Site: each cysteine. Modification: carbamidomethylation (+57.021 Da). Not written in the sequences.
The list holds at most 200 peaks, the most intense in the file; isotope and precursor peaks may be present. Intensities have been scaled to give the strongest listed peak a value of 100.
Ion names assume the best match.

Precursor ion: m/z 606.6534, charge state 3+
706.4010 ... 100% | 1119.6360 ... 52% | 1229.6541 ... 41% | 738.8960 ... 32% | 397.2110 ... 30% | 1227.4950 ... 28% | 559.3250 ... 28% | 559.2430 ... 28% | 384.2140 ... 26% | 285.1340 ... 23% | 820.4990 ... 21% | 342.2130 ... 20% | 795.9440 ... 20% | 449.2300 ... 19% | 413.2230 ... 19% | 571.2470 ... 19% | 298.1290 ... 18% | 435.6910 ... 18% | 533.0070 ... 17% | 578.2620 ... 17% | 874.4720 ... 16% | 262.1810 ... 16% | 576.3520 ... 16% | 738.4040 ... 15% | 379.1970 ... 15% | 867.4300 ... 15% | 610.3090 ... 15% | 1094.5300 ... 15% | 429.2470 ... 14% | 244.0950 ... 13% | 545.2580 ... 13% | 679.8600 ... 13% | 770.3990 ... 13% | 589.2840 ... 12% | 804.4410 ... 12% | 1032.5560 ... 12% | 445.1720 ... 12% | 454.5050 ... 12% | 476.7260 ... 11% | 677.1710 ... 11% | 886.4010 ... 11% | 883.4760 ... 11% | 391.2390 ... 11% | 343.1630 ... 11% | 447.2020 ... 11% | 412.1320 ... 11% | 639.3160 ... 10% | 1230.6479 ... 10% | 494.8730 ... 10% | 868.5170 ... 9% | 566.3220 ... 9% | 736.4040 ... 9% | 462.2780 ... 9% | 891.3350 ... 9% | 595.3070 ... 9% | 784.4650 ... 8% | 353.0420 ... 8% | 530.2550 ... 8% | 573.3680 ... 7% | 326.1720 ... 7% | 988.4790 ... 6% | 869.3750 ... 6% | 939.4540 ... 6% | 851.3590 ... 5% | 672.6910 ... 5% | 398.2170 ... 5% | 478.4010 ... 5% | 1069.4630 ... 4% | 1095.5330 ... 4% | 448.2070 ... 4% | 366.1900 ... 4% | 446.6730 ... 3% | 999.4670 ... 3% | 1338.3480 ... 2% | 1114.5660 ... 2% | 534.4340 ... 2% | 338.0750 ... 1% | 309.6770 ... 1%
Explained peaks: y3 +MLK (391.2390), y4 +A (462.2780), y5 +P (559.3250), y6 +F (706.4010), y10 (1229.6541), y12 2+ +VF (738.4040), b3 +DNI (343.1630), b7 (886.4010), b8 +I (999.4670), b7-NH3 (869.3750), int. PAML (413.2230), y10 13C (1230.6479)
Putative peptide: DNIVFHCIIFPAMLK
Probability: 0.99
Modified residues: only the fixed ones | Elemental formula: C85H132N20O20S2 | Calculated monoisotopic mass: 1816.9368 Da | Mass error: +0.9 ppm | Explained intensity: 24% | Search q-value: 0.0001 | From protein: Methionine--tRNA ligase (metG, A5FLM7) | Protein positions: 299-313 | Organism: Flavobacterium johnsoniae | Measured neutral mass: 1816.938 Da | Stretches of unproven order: D1-I3, V4-F5, H6-C7, M13-K15

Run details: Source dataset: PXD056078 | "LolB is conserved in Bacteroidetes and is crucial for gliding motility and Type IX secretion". The specimen is from Flavobacterium johnsoniae. Proteins were digested with trypsin. Instrument = timsTOF Pro.